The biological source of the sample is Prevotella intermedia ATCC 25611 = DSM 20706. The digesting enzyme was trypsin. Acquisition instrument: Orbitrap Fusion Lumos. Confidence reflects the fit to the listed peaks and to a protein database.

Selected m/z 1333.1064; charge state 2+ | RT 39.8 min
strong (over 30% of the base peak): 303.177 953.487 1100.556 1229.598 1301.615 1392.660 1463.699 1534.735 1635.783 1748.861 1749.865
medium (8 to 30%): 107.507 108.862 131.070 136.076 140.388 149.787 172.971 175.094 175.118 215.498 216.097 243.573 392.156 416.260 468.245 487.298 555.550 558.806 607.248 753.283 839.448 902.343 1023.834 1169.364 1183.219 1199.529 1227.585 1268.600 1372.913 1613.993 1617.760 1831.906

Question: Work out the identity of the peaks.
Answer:
mz,ion
136.08,immonium Y
175.12,y1+
216.10,b2+
303.18,y3+
392.16,internal YNN
416.26,y4+
487.30,y5+
607.25,b5+
753.28,b6-NH3+
839.45,y8+
953.49,y9+
1100.56,y10+
1229.60,y11+
1392.66,y12+
1463.70,y13+
1534.74,y14+
1617.76,y15-H2O+
1635.78,y15+
1748.86,y16+
1749.87,y16+ 13C
1831.91,y17-CH4SO+

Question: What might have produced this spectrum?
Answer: NTYNNYM(+15.99)LTAAYEFNTNHAIGAR, 0.99

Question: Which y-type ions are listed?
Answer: y1, y3, y4, y5, y8, y9, y10, y11, y12, y13, y14, y15 and y16.

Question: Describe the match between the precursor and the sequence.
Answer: The m/z calculates to 1333.1086, so the error is -1.7 ppm.

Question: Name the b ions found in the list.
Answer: b2 and b5.